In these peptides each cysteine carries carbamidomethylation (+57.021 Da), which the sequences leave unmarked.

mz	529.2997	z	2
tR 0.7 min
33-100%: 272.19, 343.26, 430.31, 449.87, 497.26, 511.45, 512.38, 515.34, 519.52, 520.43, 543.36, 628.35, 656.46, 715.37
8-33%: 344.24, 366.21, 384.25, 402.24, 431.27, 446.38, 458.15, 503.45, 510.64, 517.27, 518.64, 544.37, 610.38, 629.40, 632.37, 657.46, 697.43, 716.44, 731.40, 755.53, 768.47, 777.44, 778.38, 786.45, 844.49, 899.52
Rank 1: SAGSVLISAPR
Match probability: 99%
Chemical formula: C45H80N14O15
Explained intensity: 61%
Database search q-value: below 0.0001
Observed mass: 1056.585 Da
Order taken from the database: S1-A2, G3-S4, P10-R11
Identified fragments:
y(2): 272.19
y(3): 343.26
y(4): 430.31
y(5): 543.36
y(6): 656.46
y(7): 755.53
y(9): 899.52
b(5): 402.24
b(6): 515.34
b(7): 628.35
b(8): 715.37
b(9): 786.45
b(5)-H2O: 384.25
b(7)-H2O: 610.38
b(8)-H2O: 697.43
b(9)-H2O: 768.47
precursor-H2O++: 520.43
y(4) M+1: 431.27
y(5) M+1: 544.37
b(7) M+1: 629.40
y(6) M+1: 657.46
b(8) M+1: 716.44

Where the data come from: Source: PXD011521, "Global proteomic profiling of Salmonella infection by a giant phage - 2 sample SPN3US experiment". Digestion of the proteins employed trypsin. Data acquired on LTQ Orbitrap Velos. Fragment masses are of low resolution, good to about 0.5 m/z.